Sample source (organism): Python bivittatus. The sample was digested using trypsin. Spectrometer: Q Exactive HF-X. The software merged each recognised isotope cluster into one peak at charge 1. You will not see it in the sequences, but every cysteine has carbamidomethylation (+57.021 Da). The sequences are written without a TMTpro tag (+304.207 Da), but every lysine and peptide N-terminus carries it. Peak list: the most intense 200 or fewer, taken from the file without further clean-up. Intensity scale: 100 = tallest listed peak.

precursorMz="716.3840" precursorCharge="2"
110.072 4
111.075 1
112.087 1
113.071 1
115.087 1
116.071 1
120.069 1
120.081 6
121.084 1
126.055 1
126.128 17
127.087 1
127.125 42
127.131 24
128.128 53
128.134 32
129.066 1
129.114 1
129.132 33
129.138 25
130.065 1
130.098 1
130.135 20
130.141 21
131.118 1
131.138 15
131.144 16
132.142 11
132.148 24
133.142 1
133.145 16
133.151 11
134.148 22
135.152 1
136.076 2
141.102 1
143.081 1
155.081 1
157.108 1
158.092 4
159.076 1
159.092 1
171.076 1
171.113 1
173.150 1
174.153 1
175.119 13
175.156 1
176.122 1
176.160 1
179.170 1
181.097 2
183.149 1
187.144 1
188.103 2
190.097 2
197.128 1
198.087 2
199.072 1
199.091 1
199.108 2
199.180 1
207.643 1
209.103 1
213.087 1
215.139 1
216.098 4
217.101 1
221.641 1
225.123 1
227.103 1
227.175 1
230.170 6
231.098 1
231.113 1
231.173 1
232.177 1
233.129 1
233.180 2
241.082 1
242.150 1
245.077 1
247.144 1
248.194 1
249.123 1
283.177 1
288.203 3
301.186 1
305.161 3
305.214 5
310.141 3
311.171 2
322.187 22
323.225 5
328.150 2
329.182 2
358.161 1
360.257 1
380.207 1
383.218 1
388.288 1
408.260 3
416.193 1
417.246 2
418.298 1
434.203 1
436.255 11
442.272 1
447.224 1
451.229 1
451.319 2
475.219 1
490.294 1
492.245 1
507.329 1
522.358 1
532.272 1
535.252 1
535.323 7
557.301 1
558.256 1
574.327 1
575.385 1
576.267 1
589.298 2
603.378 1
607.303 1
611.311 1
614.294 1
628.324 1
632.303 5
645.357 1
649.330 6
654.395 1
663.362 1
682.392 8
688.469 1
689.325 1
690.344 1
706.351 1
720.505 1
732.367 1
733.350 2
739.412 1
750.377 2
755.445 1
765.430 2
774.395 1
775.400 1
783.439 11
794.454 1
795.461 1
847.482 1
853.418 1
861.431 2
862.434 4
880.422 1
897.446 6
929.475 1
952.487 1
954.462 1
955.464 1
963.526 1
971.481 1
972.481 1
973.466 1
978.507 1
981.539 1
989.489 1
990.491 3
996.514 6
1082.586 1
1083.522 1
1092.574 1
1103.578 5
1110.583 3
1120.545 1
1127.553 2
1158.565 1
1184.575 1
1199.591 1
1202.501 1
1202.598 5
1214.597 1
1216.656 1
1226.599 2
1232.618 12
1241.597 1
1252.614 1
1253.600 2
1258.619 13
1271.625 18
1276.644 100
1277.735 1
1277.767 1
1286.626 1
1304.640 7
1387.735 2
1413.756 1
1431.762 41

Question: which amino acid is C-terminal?
Arginine [R].

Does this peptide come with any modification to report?
No reportable modification.

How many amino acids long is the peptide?
Peptide length = 9 residues.

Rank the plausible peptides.
MVFTPTEFR
Est. probability: 0.99

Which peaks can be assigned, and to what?
128.13	reporter ion
127.13	reporter ion
1431.76	parent
129.13	reporter ion
128.13	reporter ion
129.14	reporter ion
132.15	reporter ion
127.13	reporter ion
322.19	y2
134.15	reporter ion
130.14	reporter ion
130.14	reporter ion
126.13	reporter ion
131.14	reporter ion
133.15	reporter ion
131.14	reporter ion
175.12	y1
132.14	reporter ion
133.15	reporter ion
783.44	b4
436.26	b1
682.39	b3
535.32	b2
120.08	immonium F
996.51	y8
649.33	y5
897.45	y7
632.30	y5-NH3
305.21	cleaved tag
158.09	y1-NH3
310.14	PTE-H2O internal
408.26	a1
305.16	y2-NH3
1110.58	b7
328.15	PTE internal
750.38	y6
733.35	y6-NH3
765.43	b4-H2O
112.09	immonium R-NH3
755.45	a4
981.54	b6
507.33	a2
475.22	PTEF internal
654.40	a3
451.23	y3
157.11	y1-H2O
447.22	FTPT internal
176.12	y1 iso1
121.08	immonium F iso1
434.20	y3-NH3
880.42	y7-NH3
1082.59	a7
535.25	y4-NH3
732.37	y6-H2O
135.15	reporter ion
978.51	y8-H2O
963.53	b6-H2O
129.11	immonium R
133.14	reporter ion
1092.57	b7-H2O

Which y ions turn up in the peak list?
y1, y2, y3, y5, y6, y7 and y8.

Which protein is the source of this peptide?
Collagen alpha-3(VI) chain isoform X1 (COL6A3, A0A9F5IM57), residues 598 to 606.

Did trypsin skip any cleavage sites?
No missed sites.

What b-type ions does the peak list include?
b1, b2, b3, b4, b6 and b7.